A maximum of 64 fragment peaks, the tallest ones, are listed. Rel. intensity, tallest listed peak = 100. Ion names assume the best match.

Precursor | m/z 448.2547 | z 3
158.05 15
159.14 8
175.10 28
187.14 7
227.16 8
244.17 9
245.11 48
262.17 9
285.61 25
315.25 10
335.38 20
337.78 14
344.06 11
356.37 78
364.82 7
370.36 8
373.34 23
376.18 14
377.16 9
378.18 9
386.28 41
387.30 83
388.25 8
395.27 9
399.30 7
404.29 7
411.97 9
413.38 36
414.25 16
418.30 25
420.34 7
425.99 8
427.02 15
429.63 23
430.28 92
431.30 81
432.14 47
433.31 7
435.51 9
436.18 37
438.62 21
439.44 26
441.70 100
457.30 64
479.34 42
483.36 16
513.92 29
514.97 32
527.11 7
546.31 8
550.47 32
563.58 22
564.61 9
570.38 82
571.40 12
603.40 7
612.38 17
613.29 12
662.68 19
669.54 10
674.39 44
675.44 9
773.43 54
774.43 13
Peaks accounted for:
244.17 y2+
315.25 y3+
386.28 y4+
457.30 y5+
570.38 y6+
669.54 y7+
335.38 y7++
399.30 y9++
546.31 b4+
603.40 b5+
674.39 b6+
337.78 b6++
773.43 b7+
387.30 b7++
479.34 b9++
514.97 b10++
550.47 b11++
227.16 y2-NH3+
378.18 b7-H2O++
571.40 y6+ iso1
675.44 b6+ iso1
774.43 b7+ iso1
Best candidate: RM(ox)EIGAVIAAAPK 99%
Mods: oxidation on M2
Calculated monoisotopic mass: 1341.7439 Da
Matched intensity: 38%
Backbone bonds with an ion: 8 of 12
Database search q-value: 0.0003
Residues whose order the peaks leave open: R1-I4, P12-K13

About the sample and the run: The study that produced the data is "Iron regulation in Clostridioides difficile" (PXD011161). Sample from Clostridioides difficile 050-P50-2011. Experimental condition: material: cells (cytoplasmic proteome); genotype: wild type; treatment: high iron; dose: 15 µM iron; time: exponential growth phase; medium: Clostridium difficile minimal medium (CDMM). Protease used: trypsin. Mass spectrometer LTQ Orbitrap Elite, fragmentation CID. Low-resolution MS/MS; allow 0.5 m/z on fragment masses.